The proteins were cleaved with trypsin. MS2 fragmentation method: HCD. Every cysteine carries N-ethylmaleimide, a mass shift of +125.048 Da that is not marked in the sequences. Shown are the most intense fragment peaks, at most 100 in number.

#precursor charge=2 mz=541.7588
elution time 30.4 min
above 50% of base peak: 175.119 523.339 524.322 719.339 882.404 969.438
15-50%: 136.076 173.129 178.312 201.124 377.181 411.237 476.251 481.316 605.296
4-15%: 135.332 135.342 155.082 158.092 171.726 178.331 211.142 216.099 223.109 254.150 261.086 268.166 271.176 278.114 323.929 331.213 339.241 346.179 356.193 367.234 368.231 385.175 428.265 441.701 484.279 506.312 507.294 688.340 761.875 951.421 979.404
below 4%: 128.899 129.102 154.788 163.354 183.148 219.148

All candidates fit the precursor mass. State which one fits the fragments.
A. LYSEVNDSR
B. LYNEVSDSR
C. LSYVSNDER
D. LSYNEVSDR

Answer: D (LSYNEVSDR). Matching the b and y ions to the spectrum gives 4 for A, 3 for B, 6 for C and 9 for D.

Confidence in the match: 99%
Peak assignments: {"Y immonium": 136.076, "y1-NH3": 158.092, "a2": 173.129, "y1": 175.119, "b2": 201.124, "internal YN": 278.114, "b3-H2O": 346.179, "y3": 377.181, "y7++": 441.701, "y4": 476.251, "y5": 605.296, "b6-H2O": 688.340, "y6": 719.339, "y7": 882.404, "y8-H2O": 951.421, "y8": 969.438}